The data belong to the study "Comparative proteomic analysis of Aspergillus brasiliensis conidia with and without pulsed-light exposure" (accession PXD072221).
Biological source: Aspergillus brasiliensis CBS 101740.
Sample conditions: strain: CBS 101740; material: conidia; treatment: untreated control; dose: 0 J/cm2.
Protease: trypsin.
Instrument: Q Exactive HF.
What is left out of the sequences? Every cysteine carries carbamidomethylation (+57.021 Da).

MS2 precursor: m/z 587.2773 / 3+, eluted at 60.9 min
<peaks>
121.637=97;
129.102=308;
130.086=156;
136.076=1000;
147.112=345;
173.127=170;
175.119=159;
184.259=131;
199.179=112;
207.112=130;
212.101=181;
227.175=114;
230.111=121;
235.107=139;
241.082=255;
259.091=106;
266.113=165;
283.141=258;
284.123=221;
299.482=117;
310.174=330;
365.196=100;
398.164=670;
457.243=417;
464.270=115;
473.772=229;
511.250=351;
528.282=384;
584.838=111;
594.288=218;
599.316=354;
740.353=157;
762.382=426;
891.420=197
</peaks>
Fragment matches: 129.102 [y1-H2O], 130.086 [y1-NH3], 136.076 [Y immonium], 147.112 [y1], 207.112 [int(YA-CO)], 212.101 [b2], 230.111 [int(TQ)], 235.107 [int(YA)], 241.082 [int(EE-H2O)], 259.091 [int(EE)], 266.113 [b3-NH3], 283.141 [b3], 284.123 [int(PAD)], 310.174 [y2], 398.164 [b4], 457.243 [y3], 511.250 [b5], 528.282 [y4], 594.288 [b6-H2O], 599.316 [y5], 740.353 [b7], 762.382 [y6], 891.420 [y7]
Candidate sequences:
1) NPADITQEEYAAFYK | 0.98
Modifications: none; Chemical formula: C80H114N18O27; Calculated mass: 1758.8101 Da; Precursor mass error: -0.0 ppm; Matched intensity: 83%; Protein: Histidine kinase/HSP90-like ATPase domain-containing protein (ASPBRDRAFT_131464, A0A1L9UCE4); Residues the ladder does not order: N1-P2, T6-Q7